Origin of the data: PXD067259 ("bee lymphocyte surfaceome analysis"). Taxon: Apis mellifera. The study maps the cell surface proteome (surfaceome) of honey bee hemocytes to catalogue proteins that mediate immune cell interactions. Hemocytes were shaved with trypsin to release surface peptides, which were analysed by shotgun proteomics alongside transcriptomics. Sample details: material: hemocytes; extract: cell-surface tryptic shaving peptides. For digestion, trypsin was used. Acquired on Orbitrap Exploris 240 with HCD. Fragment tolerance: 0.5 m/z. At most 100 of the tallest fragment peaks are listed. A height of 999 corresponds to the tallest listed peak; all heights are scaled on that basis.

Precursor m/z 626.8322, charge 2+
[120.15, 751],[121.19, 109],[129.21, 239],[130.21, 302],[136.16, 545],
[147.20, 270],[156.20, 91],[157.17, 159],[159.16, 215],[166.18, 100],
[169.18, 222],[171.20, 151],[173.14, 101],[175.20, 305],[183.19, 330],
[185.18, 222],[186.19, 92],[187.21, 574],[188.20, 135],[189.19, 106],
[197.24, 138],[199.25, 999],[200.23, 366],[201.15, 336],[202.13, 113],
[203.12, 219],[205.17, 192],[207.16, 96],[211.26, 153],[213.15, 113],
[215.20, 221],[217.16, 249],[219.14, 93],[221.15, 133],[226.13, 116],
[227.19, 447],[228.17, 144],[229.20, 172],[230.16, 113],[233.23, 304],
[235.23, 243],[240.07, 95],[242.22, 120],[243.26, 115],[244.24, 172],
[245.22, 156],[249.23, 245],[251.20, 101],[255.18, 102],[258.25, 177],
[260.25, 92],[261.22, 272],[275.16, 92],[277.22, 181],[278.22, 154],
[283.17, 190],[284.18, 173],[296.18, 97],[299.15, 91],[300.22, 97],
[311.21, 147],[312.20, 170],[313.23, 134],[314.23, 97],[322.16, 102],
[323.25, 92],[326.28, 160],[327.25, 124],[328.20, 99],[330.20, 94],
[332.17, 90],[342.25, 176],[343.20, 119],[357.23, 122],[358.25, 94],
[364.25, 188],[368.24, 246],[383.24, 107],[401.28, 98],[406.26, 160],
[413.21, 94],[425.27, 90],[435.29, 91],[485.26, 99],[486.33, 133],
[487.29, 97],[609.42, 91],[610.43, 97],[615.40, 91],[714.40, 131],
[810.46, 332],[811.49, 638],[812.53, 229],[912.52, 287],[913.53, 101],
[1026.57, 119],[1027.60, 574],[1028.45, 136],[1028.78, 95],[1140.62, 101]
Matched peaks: 120.15 -> imm(F); 136.16 -> imm(Y); 157.17 -> y1-H2O; 175.20 -> y1; 199.25 -> a2; 227.19 -> b2; 322.16 -> y2; 342.25 -> b3; 425.27 -> b4-H2O; 485.26 -> y3; 810.46 -> y6; 1026.57 -> y8
Call: LLDTPVEYFR (0.80); else another sequence or form (0.20)